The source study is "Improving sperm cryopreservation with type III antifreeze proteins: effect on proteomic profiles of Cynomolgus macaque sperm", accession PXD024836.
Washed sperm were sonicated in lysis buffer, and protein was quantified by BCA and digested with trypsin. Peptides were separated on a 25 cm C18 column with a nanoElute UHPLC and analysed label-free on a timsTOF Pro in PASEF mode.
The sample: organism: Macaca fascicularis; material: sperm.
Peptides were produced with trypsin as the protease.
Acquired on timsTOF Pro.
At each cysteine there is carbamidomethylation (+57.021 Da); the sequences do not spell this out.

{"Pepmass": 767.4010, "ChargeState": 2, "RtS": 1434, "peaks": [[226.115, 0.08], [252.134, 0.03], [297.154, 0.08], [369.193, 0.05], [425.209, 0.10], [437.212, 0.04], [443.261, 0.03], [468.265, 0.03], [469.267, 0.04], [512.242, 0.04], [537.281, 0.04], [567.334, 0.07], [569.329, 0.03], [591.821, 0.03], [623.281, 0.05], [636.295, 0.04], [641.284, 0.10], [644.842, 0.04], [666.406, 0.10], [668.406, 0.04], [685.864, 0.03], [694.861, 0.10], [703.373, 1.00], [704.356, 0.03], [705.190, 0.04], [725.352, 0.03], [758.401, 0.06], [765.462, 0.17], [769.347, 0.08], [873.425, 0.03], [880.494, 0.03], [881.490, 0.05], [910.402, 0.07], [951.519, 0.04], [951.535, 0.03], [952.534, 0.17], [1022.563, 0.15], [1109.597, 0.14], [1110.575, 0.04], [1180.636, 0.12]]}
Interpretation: GAPQASAADVVVVHGR - 0.99
Mods: none | Chemical formula: C65H108N22O21 | Theoretical neutral mass: 1532.8059 Da | Mass error: -12.0 ppm | Explained intensity: 71% | Backbone bonds with an ion: 12 of 15 | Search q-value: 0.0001 | Observed mass: 1532.787 Da | Peptide ends: one end was not made by the enzyme | Order taken from the database: G1-A2, H14-R16
Identified fragments: 369.193: y3 | 468.265: y4 | 567.334: y5 | 666.406: y6 | 765.462: y7 | 880.494: y8 | 951.535: y9 | 1022.563: y10 | 1109.597: y11 | 1180.636: y12 | 703.373: y14++ | 226.115: b3 | 425.209: b5 | 512.242: b6 | 769.347: b9 | 694.861: y14-NH3++ | 636.295: b8-H2O | 758.401: precursor-H2O++ | 297.154: APQ internal